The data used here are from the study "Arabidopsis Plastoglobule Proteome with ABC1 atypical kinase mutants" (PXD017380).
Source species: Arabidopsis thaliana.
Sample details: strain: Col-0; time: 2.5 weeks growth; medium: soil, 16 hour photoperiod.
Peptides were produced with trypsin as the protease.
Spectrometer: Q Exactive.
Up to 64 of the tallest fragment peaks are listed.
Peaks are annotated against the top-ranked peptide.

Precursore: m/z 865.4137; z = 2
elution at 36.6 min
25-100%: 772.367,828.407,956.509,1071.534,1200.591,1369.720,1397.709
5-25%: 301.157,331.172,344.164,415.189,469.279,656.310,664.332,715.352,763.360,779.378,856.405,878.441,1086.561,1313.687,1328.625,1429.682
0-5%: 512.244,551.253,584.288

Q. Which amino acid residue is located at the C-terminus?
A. Arginine (R).

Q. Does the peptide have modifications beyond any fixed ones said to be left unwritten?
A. The answer is no.

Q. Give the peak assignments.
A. 301.157 = b3; 512.244 = b5-H2O; 584.288 = y4; 656.310 = y10-NH3++; 715.352 = y11++; 763.360 = y12-H2O++; 772.367 = y12++; 828.407 = y6; 856.405 = precursor-H2O++; 956.509 = y7; 1071.534 = y8; 1200.591 = y9; 1328.625 = y10; 1429.682 = y11

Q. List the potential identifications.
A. SVNTQEDKPFDFFR (0.99)